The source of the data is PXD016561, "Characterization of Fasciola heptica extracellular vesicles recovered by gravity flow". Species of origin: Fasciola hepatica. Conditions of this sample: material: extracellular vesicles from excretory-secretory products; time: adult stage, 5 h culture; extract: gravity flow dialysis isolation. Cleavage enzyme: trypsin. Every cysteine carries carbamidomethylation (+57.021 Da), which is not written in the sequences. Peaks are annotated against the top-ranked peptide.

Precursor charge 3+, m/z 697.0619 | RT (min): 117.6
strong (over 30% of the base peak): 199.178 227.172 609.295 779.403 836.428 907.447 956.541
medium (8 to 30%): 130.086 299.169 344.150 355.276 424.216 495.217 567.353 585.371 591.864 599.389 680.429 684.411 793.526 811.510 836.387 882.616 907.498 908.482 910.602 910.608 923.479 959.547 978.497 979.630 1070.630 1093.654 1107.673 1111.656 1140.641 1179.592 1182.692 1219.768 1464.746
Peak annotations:
424.22	y3 +NYK
609.30	y5 +NA
779.40	y7 +GL
836.43	y8 +G
907.45	y9 +A
978.50	y10 +A
1179.59	y12 +SN
227.17	b2 +LL
585.37	b6
910.60	b9 +LLV
1111.66	b11 +SN
1182.69	b12 +A
130.09	y1-NH3
923.48	y19-NH3++
567.35	b6-H2O
680.43	b7-H2O
793.53	b8-H2O
979.63	b10-H2O
1093.65	b11-H2O
199.18	a2
299.17	int. LNA
Top candidate: LLGVTTLLVSNAAGGLNANYK - fairly high, 90%
Modifications: none
Formula: C93H157N25O29
Error: +2.9 ppm
Explained intensity: 62%
Bonds covered: 9 of 20
Taxon: Fasciola hepatica
Observed mass: 2088.164 Da